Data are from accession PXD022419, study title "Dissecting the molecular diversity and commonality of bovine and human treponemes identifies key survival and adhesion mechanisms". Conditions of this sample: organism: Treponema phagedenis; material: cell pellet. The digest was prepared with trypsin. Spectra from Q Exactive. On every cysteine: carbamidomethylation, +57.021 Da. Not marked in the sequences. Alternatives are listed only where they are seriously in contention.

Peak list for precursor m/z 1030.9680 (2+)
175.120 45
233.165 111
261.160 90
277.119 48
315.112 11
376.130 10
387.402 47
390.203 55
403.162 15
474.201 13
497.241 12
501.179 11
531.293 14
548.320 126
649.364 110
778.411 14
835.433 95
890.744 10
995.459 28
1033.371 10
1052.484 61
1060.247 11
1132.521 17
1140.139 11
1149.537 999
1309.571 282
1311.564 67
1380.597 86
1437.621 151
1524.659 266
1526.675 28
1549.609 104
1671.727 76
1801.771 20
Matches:
1. LFEFSGACPGCGETPYIR (confidence 0.99)
Mods: only the fixed ones | Monoisotopic mass: 2059.9132 Da | Mass error: +4.0 ppm | Matched intensity: 88% | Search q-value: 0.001 | Residues the ladder does not order: L1-F2, P15-I17
Fragment assignments:
175.120 45 y1
233.165 111 a2
261.160 90 b2
277.119 48 internal-FE
315.112 11 internal-CPG
376.130 10 internal-SGAC
387.402 47 ?
390.203 55 b3
403.162 15 ?
474.201 13 ?
497.241 12 ?
501.179 11 internal-PGCGE
531.293 14 y4-NH3
548.320 126 y4
649.364 110 y5
778.411 14 y6
835.433 95 y7
890.744 10 ?
995.459 28 y8
1033.371 10 ?
1052.484 61 y9
1060.247 11 ?
1132.521 17 ?
1140.139 11 ?
1149.537 999 y10
1309.571 282 y11
1311.564 67 ?
1380.597 86 y12
1437.621 151 y13
1524.659 266 y14
1526.675 28 ?
1549.609 104 ?
1671.727 76 y15
1801.771 20 ?